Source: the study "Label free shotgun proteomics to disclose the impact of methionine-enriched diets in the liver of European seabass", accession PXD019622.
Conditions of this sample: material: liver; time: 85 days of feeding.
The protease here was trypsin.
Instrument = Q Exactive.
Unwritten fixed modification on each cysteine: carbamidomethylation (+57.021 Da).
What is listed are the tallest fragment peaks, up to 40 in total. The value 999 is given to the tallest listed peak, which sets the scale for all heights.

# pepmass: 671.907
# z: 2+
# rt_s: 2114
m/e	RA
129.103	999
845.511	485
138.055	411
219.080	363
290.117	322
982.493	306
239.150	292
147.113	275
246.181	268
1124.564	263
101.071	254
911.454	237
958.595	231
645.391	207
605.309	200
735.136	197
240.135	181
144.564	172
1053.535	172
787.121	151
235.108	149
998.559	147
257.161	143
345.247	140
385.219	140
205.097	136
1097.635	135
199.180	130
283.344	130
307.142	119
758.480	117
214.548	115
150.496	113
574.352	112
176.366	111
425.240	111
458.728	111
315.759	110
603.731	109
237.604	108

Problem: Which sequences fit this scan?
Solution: KQQISLATQVVK
Assignment confidence: near certain, 99%

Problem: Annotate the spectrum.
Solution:
101.071  immonium Q
129.103  y1-H2O
147.113  y1
239.150  b2-H2O
240.135  b2-NH3
246.181  y2
257.161  b2
345.247  y3
385.219  b3
574.352  y5
645.391  y6
758.480  y7
845.511  y8
958.595  y9
998.559  b9
1097.635  b10